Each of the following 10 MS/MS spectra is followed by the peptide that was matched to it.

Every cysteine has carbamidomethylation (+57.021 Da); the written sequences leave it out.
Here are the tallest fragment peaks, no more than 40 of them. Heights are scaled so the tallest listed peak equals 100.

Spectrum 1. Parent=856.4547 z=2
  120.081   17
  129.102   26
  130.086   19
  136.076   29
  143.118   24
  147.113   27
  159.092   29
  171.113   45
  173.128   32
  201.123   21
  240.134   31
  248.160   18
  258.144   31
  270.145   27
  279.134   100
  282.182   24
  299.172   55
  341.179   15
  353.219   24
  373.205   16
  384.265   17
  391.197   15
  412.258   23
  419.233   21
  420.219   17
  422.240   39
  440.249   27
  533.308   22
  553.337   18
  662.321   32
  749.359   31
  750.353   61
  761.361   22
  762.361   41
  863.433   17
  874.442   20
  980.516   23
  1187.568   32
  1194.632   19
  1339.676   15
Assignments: 373.21 y4; 391.20 y8^2+; 1187.57 y12; 299.17 b3; 412.26 b4; 1339.68 b13; 258.14 y3-H2O; 120.08 imm. F
Sequences that fit:
1. LANLLSAFTHSPSPVSA | 90%
Modifications: none | Intensity explained: 18%

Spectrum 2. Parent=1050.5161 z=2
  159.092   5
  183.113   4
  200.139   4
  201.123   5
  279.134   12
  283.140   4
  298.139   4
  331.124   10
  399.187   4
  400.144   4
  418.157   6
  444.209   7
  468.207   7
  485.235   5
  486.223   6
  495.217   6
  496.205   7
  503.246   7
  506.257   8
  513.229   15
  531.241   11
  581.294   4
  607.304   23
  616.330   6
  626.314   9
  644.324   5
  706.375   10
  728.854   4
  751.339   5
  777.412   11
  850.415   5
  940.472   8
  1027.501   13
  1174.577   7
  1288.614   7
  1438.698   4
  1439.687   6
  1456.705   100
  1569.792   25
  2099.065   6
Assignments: 506.26 y6; 607.30 y7; 706.38 y8; 777.41 y9; 940.47 y10; 1027.50 y11; 1174.58 y12; 1288.61 y13; 1456.71 y15; 728.85 y15^2+; 1569.79 y16; 331.12 b4; 418.16 b5; 531.24 b6; 644.32 b7; 1438.70 y15-H2O; 1439.69 y15-NH3; 400.14 b5-H2O; 513.23 b6-H2O; 626.31 b7-H2O; 503.25 a6; 616.33 a7; 183.11 internal SI-H2O; 201.12 internal SI; 283.14 internal PAN
Sequences that fit:
1. GSADSILPANFSYAVTGSGTGK | 99%
Modifications: none | Intensity explained: 79%

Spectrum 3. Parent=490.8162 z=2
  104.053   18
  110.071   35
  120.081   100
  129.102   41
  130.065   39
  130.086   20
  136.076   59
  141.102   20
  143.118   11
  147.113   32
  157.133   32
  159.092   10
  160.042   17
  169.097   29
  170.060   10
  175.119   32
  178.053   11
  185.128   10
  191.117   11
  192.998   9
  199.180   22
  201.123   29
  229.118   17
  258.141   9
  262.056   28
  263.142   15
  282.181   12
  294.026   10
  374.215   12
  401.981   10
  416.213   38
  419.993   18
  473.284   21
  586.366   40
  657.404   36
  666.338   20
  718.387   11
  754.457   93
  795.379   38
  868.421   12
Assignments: 175.12 y1; 374.22 y3; 473.28 y4; 586.37 y5; 657.40 y6; 754.46 y7; 199.18 a2; 282.18 internal LPA
Sequences that fit:
1. LLPALVAQR | 99%
Modifications: none | Intensity explained: 26%

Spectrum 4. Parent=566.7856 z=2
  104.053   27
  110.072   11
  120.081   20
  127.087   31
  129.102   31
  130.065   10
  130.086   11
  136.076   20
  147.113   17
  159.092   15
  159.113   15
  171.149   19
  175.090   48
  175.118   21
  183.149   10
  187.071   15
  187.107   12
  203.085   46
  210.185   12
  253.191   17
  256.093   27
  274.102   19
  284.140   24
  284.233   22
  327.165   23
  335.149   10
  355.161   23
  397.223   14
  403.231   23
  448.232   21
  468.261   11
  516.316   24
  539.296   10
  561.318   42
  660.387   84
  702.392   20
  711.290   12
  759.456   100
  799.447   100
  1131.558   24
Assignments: 147.11 y1; 403.23 y4; 516.32 y5; 702.39 y6; 799.45 y7; 203.09 b2; 129.10 y1-H2O; 130.09 y1-NH3; 175.09 a2; 397.22 internal PWI; 468.26 internal PWIA; 539.30 internal PWIAA; 104.05 imm. M; 159.09 imm. W
Sequences that fit:
1. AMMPWIAANK | 99%
Modifications: none | Intensity explained: 38%

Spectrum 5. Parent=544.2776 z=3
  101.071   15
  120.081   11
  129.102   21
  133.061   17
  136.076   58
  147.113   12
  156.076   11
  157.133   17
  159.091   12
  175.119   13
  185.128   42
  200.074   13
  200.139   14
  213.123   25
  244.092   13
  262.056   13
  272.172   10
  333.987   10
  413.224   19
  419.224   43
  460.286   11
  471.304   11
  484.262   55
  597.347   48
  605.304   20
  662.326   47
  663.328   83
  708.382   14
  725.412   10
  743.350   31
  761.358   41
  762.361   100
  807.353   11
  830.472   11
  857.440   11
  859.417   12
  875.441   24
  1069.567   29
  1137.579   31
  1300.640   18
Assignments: 156.08 y1; 413.22 y3; 484.26 y4; 597.35 y5; 725.41 y6; 244.09 b2; 743.35 b6; 708.38 y6-NH3; 101.07 imm. Q; 136.08 imm. Y
Sequences that fit:
1. DQEKLEYQLATRH | 99%
Modifications: none | Intensity explained: 27%

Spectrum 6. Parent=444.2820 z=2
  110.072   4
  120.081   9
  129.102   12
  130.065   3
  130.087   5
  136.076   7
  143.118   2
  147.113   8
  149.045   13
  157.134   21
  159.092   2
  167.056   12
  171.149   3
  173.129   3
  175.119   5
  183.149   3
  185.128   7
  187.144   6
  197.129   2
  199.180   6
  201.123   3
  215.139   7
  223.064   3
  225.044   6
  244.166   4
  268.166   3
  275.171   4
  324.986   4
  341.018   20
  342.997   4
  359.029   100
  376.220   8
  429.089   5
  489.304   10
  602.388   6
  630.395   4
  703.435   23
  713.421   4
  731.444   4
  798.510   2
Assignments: 147.11 y1; 275.17 y3; 376.22 y4; 489.30 y5; 602.39 y6; 703.44 y7; 185.13 b2; 129.10 y1-H2O; 130.09 y1-NH3; 201.12 y2-NH3; 798.51 y8-H2O; 268.17 b3-H2O; 157.13 a2
Sequences that fit:
1. ALTLLTGAK | 99%
Modifications: none | Intensity explained: 31%

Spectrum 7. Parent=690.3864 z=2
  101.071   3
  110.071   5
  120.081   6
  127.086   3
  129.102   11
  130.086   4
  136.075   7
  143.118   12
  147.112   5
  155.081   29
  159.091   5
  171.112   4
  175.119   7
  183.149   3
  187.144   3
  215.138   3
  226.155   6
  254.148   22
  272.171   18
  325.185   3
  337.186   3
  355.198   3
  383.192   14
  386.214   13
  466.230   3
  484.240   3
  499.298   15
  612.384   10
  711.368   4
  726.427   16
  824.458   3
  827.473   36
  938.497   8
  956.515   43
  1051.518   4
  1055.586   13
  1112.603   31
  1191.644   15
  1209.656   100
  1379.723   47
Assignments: 175.12 y1; 272.17 y2; 386.21 y3; 499.30 y4; 612.38 y5; 726.43 y6; 827.47 y7; 956.52 y8; 1055.59 y9; 1112.60 y10; 1209.66 y11; 171.11 b2; 325.19 b4; 938.50 y8-H2O; 1191.64 y11-H2O; 143.12 a2; 127.09 internal PG-CO; 155.08 internal PG; 254.15 internal VPG; 383.19 internal PGVE; 484.24 internal PGVET
Sequences that fit:
1. AVPGVETNLLNPR | 99%
Modifications: none | Intensity explained: 76%

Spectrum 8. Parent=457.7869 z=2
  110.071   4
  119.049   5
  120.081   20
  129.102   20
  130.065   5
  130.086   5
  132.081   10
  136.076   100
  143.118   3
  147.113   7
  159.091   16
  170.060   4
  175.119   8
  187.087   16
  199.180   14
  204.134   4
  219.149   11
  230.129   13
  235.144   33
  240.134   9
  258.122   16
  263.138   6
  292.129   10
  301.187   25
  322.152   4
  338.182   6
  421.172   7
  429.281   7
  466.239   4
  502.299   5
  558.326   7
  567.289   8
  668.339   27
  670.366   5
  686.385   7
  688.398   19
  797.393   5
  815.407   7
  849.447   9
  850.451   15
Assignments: 147.11 y1; 502.30 y4; 301.19 y5^2+; 688.40 y6; 129.10 y1-H2O; 130.09 y1-NH3; 199.18 a2
Sequences that fit:
1. IISVLNQK | 90%
Modifications: none | Intensity explained: 19%

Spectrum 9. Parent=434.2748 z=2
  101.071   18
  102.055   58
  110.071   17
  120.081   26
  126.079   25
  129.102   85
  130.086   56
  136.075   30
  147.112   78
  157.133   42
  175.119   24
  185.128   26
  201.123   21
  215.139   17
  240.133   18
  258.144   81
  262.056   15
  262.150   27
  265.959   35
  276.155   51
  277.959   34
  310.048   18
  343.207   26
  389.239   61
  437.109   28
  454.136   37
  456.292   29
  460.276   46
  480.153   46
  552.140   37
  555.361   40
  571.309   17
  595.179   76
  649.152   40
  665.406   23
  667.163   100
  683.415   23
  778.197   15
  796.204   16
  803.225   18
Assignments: 175.12 y1; 343.21 y3; 456.29 y4; 555.36 y5; 683.42 y6; 185.13 b2; 157.13 a2; 101.07 imm. Q
Sequences that fit:
1. LAQVLPAR | 90%
Modifications: none | Intensity explained: 15%

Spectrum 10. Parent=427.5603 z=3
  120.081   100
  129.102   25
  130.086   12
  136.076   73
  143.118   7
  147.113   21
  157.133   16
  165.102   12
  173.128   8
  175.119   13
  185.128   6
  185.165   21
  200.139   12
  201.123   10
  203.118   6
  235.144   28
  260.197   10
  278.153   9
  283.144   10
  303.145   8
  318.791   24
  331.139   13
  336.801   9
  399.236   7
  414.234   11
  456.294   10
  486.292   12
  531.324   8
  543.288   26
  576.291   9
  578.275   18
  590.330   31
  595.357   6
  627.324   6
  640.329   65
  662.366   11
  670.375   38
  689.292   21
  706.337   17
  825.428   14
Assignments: 147.11 y1; 531.32 y4; 662.37 y5; 825.43 y6; 129.10 y1-H2O; 130.09 y1-NH3; 201.12 a2; 136.08 imm. Y
Sequences that fit:
1. VENIYMIDRK | 90%
Modifications: none | Intensity explained: 23%

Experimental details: Proteolysis: trypsin. Fragments with a clear isotope pattern were recalculated as singly charged ions.